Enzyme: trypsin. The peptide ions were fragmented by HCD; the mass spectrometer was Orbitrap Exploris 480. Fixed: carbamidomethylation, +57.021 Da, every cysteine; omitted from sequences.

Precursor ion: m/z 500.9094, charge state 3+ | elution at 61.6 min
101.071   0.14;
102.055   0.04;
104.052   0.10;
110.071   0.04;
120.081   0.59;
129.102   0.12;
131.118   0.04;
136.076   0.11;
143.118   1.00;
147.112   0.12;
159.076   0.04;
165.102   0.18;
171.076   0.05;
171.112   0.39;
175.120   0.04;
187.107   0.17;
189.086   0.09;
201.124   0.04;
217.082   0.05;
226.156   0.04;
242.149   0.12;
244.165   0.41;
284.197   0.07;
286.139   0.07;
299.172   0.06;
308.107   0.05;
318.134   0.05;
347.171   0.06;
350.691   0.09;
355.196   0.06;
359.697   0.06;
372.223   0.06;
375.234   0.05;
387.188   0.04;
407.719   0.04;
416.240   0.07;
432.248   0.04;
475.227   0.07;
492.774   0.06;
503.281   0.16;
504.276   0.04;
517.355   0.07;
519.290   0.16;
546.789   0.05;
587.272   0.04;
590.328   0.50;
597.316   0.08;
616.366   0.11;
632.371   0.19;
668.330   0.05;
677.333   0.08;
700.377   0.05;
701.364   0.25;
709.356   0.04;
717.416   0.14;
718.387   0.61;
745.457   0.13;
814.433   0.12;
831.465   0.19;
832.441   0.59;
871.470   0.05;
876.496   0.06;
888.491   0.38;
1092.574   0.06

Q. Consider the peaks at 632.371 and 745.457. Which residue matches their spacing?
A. The observed gap, 113.086, agrees with the residue mass of leucine or isoleucine (L/I), 113.084.

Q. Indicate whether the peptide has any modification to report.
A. No, nothing to report.

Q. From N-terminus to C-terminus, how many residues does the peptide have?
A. 12 residues.

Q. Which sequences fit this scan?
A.
* FCTSEMLDTIRK, almost certain, 99%

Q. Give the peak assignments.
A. {"imm. F": 120.081, "y5": 632.371, "y8(2+)": 503.281, "y6": 745.457, "y1-H2O": 129.102, "y1": 147.112, "imm. M": 104.052, "y10(2+)": 597.316, "y11(2+)": 677.333, "y4": 517.355, "y7": 876.496, "y9": 1092.574, "b2": 308.107, "y11-H2O(2+)": 668.330, "y9(2+)": 546.789, "imm. E": 102.055}
Probably co-isolated: LGIQAFQPK (2+, m/z 501.29): b2 171.112, y2 244.165, b3 284.197, y3 372.223, y4 519.290, y5 590.328, y6 718.387, y8 888.491